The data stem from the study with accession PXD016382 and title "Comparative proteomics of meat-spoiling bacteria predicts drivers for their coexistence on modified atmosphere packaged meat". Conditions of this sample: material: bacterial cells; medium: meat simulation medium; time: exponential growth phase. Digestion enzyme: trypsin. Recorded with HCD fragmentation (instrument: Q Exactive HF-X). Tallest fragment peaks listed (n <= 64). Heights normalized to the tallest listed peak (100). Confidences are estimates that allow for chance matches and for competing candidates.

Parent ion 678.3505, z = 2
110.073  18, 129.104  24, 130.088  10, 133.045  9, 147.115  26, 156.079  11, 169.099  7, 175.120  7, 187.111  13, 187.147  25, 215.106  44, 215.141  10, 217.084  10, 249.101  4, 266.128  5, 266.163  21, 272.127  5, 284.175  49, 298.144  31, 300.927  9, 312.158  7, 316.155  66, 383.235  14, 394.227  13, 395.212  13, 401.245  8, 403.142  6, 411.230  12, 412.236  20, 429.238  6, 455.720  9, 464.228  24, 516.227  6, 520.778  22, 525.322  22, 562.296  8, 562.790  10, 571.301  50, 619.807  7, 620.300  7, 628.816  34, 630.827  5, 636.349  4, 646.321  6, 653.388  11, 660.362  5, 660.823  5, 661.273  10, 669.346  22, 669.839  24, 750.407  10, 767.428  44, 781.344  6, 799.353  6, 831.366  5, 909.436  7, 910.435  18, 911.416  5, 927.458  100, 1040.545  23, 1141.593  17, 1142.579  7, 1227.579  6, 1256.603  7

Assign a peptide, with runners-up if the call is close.
VDTLC[Carbamidomethyl]NQLQHK
Estimated probability: 99%
Other possibilities: none in contention

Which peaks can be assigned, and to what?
{"y1": 147.115, "y2": 284.175, "y3": 412.236, "y4": 525.322, "y5": 653.388, "y6": 767.428, "y7": 927.458, "y8": 1040.545, "y8 2+": 520.778, "y9": 1141.593, "y9 2+": 571.301, "y10 2+": 628.816, "b2": 215.106, "b3": 316.155, "b4": 429.238, "y1-H2O": 129.104, "y1-NH3": 130.088, "y2-H2O": 266.163, "y3-H2O": 394.227, "y3-NH3": 395.212, "y5-NH3": 636.349, "y6-NH3": 750.407, "y7-NH3": 910.435, "y7-NH3 2+": 455.720, "y9-H2O 2+": 562.296, "y9-NH3 2+": 562.790, "y10-H2O 2+": 619.807, "y10-NH3 2+": 620.300, "b3-H2O": 298.144, "b4-H2O": 411.230, "a2": 187.111, "a4": 401.245, "p-H2O 2+": 669.346, "p-NH3 2+": 669.839, "int. TL-CO": 187.147, "int. TL": 215.141, "int. DT": 217.084, "int. QH": 266.128, "int. C[Carbamidomethyl]NQ": 403.142, "H immonium": 110.073, "C(cam) immonium": 133.045}

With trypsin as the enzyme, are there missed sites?
None present.

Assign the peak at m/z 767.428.
m/z 767.428 = y6; the last 6 residues (NQLQHK), charge 1+.

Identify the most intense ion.
The peak at m/z 927.458 is the ion y7, which here means the last 7 residues (CNQLQHK), charge 1+.

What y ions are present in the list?
y1, y2, y3, y4, y5, y6, y7, y8, y9 and y10.